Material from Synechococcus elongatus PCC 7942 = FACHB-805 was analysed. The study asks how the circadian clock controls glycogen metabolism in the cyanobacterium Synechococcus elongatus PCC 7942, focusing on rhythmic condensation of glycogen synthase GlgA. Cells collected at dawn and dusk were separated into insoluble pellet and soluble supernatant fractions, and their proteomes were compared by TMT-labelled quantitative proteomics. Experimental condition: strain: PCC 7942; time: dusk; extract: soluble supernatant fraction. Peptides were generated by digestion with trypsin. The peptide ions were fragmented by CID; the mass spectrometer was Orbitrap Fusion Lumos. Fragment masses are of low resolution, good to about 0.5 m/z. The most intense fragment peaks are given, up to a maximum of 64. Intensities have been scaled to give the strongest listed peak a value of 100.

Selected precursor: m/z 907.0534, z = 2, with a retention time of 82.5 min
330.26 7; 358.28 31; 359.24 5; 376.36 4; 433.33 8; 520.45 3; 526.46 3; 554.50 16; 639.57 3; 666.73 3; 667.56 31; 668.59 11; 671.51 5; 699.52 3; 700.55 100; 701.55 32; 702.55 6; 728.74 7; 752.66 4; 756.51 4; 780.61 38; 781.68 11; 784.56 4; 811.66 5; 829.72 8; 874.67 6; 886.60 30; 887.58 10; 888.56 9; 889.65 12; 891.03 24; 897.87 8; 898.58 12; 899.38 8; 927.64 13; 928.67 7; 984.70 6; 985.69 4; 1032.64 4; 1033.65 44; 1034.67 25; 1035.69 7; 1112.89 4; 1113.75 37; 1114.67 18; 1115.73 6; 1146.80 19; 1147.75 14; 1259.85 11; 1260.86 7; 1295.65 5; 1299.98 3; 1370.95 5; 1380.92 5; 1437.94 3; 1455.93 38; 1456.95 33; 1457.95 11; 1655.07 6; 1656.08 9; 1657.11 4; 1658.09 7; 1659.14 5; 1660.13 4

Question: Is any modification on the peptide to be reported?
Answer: Yes, report a TMT 6/10/11-plex tag on the N-terminus and a TMT 6/10/11-plex tag on K13.

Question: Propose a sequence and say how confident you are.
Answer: (+229.16)-QPVLIFGEPGLGK(+229.16) (secure)

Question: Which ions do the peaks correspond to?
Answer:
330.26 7 a1; 358.28 31 b1; 359.24 5 ?; 376.36 4 y1; 433.33 8 y2; 520.45 3 ?; 526.46 3 a3; 554.50 16 b3; 639.57 3 a4; 666.73 3 ?; 667.56 31 b4; 668.59 11 b4 iso1; 671.51 5 ?; 699.52 3 ?; 700.55 100 y5; 701.55 32 y5 iso1; 702.55 6 ?; 728.74 7 y12++; 752.66 4 a5; 756.51 4 ?; 780.61 38 b5; 781.68 11 b5 iso1; 784.56 4 ?; 811.66 5 y6-H2O; 829.72 8 y6; 874.67 6 ?; 886.60 30 y7; 887.58 10 y7 iso1; 888.56 9 ?; 889.65 12 ?; 891.03 24 ?; 897.87 8 ?; 898.58 12 ?; 899.38 8 ?; 927.64 13 b6; 928.67 7 b6 iso1; 984.70 6 b7; 985.69 4 b7 iso1; 1032.64 4 ?; 1033.65 44 y8; 1034.67 25 y8 iso1; 1035.69 7 ?; 1112.89 4 ?; 1113.75 37 b8; 1114.67 18 b8 iso1; 1115.73 6 ?; 1146.80 19 y9; 1147.75 14 y9 iso1; 1259.85 11 y10; 1260.86 7 y10 iso1; 1295.65 5 ?; 1299.98 3 ?; 1370.95 5 ?; 1380.92 5 b11; 1437.94 3 ?; 1455.93 38 y12; 1456.95 33 y12 iso1; 1457.95 11 ?; 1655.07 6 ?; 1656.08 9 ?; 1657.11 4 ?; 1658.09 7 ?; 1659.14 5 ?; 1660.13 4 ?

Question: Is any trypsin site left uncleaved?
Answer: None.

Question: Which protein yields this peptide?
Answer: Nitrogen assimilation regulatory protein (Synpcc7942_1527, Q31N12), residues 185 to 197.